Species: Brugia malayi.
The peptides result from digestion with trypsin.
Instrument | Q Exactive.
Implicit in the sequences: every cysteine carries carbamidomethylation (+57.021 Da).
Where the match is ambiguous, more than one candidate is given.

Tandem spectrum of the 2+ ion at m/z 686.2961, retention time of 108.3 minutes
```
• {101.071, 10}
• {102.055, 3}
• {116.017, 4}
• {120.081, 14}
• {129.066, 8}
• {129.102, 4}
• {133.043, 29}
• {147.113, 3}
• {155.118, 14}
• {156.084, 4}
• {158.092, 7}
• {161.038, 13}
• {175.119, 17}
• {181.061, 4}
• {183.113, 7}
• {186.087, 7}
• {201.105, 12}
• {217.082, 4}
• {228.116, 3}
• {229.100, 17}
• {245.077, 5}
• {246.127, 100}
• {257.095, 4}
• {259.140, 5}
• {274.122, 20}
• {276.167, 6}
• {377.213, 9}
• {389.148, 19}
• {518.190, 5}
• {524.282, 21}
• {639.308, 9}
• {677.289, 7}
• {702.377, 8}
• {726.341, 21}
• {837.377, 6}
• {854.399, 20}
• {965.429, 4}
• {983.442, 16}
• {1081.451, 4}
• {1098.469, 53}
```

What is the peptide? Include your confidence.
CLDEQSDFTTR [very strong, 99%]

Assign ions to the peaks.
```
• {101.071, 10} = immonium Q
• {102.055, 3} = immonium E
• {116.017, 4} = unknown
• {120.081, 14} = immonium F
• {129.066, 8} = unknown
• {129.102, 4} = unknown
• {133.043, 29} = a1
• {147.113, 3} = unknown
• {155.118, 14} = unknown
• {156.084, 4} = unknown
• {158.092, 7} = y1-NH3
• {161.038, 13} = unknown
• {175.119, 17} = y1
• {181.061, 4} = unknown
• {183.113, 7} = unknown
• {186.087, 7} = unknown
• {201.105, 12} = unknown
• {217.082, 4} = DE-CO internal
• {228.116, 3} = unknown
• {229.100, 17} = unknown
• {245.077, 5} = DE internal
• {246.127, 100} = a2
• {257.095, 4} = unknown
• {259.140, 5} = y2-NH3
• {274.122, 20} = b2
• {276.167, 6} = y2
• {377.213, 9} = y3
• {389.148, 19} = b3
• {518.190, 5} = b4
• {524.282, 21} = y4
• {639.308, 9} = y5
• {677.289, 7} = p-H2O^2+
• {702.377, 8} = unknown
• {726.341, 21} = y6
• {837.377, 6} = y7-NH3
• {854.399, 20} = y7
• {965.429, 4} = y8-H2O
• {983.442, 16} = y8
• {1081.451, 4} = y9-NH3
• {1098.469, 53} = y9
```

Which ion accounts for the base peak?
The peak at m/z 246.127 comes from a2, that is, the first 2 residues (CL), charge 1+, minus CO.